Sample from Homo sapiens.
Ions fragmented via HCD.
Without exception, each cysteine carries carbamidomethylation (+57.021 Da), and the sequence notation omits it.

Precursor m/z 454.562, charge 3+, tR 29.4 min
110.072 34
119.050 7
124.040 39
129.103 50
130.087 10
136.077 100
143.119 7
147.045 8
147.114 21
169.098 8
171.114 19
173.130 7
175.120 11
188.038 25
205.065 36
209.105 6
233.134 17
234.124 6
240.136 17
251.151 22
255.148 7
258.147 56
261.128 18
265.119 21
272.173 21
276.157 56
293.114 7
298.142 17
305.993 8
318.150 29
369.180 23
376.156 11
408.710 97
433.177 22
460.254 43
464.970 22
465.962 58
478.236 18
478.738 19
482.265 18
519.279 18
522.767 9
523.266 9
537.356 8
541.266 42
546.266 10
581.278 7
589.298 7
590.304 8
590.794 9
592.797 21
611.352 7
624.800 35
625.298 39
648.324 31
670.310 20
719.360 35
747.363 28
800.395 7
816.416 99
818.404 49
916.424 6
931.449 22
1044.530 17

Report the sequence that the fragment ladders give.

Given a precursor m/z of 454.562 and a charge of 3+, the neutral mass equals 1360.664 Da.

The y ladder begins at 19.018 (water plus a proton) and is read from the C-terminus:
y1 147.114: +128.096 = K
y2 276.157: +129.043 = E
y4 519.279: +243.122 = a gap that could be D + K, or R + S
y5 648.324: +129.045 = E
y6 719.360: +71.036 = A
y7 816.416: +97.056 = P
y8 931.449: +115.033 = D
y9 1044.530: +113.081 = L/I
From the last y ion to the whole peptide (MH+): 317.14 = a gap (residues unknown)

b series, read from the N-terminus, starting from a proton (1.007):
b2 171.114: +170.107 = a gap that could be A + V, or G + L/I
b3 318.150: +147.036 = M(+15.99)
b5 546.266: +228.116 = a gap that could be D + L/I, or E + V

Together the steps give <gap 170.107>M[+15.9949]LDPAE<gap 243.122>EK, with each open stretch written as its mass. Any L could be I.

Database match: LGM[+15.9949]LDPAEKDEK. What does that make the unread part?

Gap 170.107 -> LG (170.106)
Gap 243.122 -> KD (243.122)
Whole peptide: calculated 1360.654 Da, measured 1360.664.

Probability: 0.99
Explained peaks:
* 816.416 = y7
* 408.710 = y7 2+
* 276.157 = y2
* 258.147 = y2-H2O
* 129.103 = y1-H2O
* 541.266 = int(PAEKD)
* 625.298 = b6-H2O
* 624.800 = y11 2+
* 719.360 = y6
* 648.324 = y5
* 318.150 = b3
* 433.177 = int(GM[+15.9949]LD)
* 931.449 = y8
* 592.797 = y11-CH4SO 2+
* 147.114 = y1
* 670.310 = int(PAEKDE)
* 171.114 = b2
* 519.279 = y4
* 482.265 = b5-CH4SO
* 298.142 = int(PAE)
* 1044.530 = y9
* 376.156 = int(M[+15.9949]LD)
* 130.087 = y1-NH3
* 546.266 = b5
* 523.266 = y9 2+ isotope
* 522.767 = y9 2+
* 143.119 = a2